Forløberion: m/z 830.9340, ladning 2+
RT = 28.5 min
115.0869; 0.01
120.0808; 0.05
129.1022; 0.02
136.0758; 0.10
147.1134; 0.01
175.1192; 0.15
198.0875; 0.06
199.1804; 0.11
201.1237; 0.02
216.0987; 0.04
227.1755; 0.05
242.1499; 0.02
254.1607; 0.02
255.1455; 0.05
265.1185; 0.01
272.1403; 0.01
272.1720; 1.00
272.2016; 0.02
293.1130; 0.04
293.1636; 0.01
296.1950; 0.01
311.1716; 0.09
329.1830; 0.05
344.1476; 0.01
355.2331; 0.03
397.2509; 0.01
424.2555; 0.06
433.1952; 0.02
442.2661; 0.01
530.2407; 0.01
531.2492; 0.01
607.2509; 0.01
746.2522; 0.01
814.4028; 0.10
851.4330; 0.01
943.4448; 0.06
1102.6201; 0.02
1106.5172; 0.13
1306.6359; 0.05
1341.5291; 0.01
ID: LLQSIYEGLQEDPR - 99%
Modified residues: none
Molecular formula: C73H117N19O25
Calculated mass: 1659.8468 Da
Precursor error: +4.0 ppm
Backbone bonds with an ion: 8 of 13
Fragment annotation: 272.1720 (y2); 175.1192 (y1); 1106.5172 (y9); 199.1804 (a2); 136.0758 (Imm-Y); 814.4028 (y7); 311.1716 (LQS-H2O internal); 198.0875 (QS-H2O internal); 424.2555 (b4-H2O); 943.4448 (y8); 1306.6359 (y11); 255.1455 (y2-NH3); 329.1830 (LQS internal); 227.1755 (b2); 293.1130 (YE internal); 216.0987 (QS internal); 355.2331 (b3); 242.1499 (LQ internal); 254.1607 (y2-H2O); 201.1237 (SI internal); 442.2661 (b4); 265.1185 (YE-CO internal)

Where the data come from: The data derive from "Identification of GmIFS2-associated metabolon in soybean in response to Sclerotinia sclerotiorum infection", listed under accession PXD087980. Derived from Glycine max. Conditions of this sample: strain: Williams 82; material: stem; genotype: GmIFS2-YFP transgenic; treatment: Sclerotinia sclerotiorum infection; extract: anti-GFP co-immunoprecipitation. The protease used was trypsin. Instrument | Q Exactive.